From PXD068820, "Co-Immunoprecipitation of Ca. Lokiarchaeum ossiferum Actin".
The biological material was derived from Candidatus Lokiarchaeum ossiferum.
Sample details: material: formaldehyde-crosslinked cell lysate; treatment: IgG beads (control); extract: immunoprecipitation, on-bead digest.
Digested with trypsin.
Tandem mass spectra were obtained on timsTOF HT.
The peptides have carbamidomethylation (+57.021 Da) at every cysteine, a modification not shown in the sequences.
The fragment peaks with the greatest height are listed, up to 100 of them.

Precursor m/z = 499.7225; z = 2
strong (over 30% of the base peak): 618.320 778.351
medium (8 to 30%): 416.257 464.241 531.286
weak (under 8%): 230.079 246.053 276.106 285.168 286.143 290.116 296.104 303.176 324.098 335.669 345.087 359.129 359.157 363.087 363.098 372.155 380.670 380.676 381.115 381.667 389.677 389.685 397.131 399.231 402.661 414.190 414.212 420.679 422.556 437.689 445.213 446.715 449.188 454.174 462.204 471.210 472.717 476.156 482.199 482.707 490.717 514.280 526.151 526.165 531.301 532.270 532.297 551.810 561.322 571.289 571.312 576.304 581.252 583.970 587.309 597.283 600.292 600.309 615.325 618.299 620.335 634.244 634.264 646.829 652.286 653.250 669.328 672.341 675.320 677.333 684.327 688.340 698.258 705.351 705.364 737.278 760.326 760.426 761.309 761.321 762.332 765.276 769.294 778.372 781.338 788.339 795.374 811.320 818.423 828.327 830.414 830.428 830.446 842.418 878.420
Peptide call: GYCSDIQR
Reliability: 99%
Molecular formula: C40H63N13O15S; Error: +1.7 ppm; Intensity explained: 54%; Backbone bonds with an ion: 6 of 7; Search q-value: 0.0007; Order not shown by the fragments: Q7-R8
Fragment ions: 285.168 is y2-18, 296.104 is internal YC-28, 303.176 is y2, 324.098 is internal YC, 345.087 is internal CSD-18, 363.098 is internal CSD, 380.676 is y6-18^2, 389.677 is y6^2, 399.231 is y3-17, 416.257 is y3, 462.204 is y7-18^2, 471.210 is y7^2, 490.717 is prec-18^2, 531.286 is y4, 600.309 is y5-18, 618.320 is y5, 761.321 is y6-17, 778.351 is y6